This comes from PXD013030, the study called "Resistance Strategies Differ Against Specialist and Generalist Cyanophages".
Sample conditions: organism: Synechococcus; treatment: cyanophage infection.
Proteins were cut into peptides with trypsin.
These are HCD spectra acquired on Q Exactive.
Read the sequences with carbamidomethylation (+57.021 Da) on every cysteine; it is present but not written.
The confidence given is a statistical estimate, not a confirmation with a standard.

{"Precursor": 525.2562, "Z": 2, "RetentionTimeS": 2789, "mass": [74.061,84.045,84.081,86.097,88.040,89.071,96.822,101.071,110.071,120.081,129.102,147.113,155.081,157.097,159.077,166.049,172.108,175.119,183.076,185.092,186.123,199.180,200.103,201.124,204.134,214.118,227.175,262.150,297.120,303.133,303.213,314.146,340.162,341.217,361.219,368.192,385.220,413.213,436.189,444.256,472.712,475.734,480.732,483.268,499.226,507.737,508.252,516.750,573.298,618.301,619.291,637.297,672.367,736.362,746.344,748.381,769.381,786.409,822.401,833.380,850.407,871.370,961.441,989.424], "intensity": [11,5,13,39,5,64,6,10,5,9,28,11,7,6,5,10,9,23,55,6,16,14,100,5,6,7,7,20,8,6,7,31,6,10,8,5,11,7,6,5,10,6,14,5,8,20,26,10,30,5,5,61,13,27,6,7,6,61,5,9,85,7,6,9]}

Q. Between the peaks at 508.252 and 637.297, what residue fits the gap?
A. Measured gap 129.045 versus residue mass 129.043: a match to glutamate (E).

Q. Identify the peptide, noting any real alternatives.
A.
- AQNVEM[Oxidation]VSR: secure

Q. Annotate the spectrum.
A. 175.119: y1, 262.150: y2, 361.219: y3, 508.252: y4, 637.297: y5, 736.362: y6, 850.407: y7, 200.103: b2, 314.146: b3, 413.213: b4, 444.256: y4-CH4SO, 573.298: y5-CH4SO, 619.291: y5-H2O, 672.367: y6-CH4SO, 786.409: y7-CH4SO, 833.380: y7-NH3, 961.441: y8-NH3, 480.732: y8-H2O^2, 183.076: b2-NH3, 297.120: b3-NH3, 172.108: a2, 385.220: a4, 186.123: NV-CO internal, 214.118: NV internal, 84.045: E-H2O immonium, 101.071: Q immonium

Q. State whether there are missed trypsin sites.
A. No.

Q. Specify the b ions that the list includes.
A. b2, b3 and b4.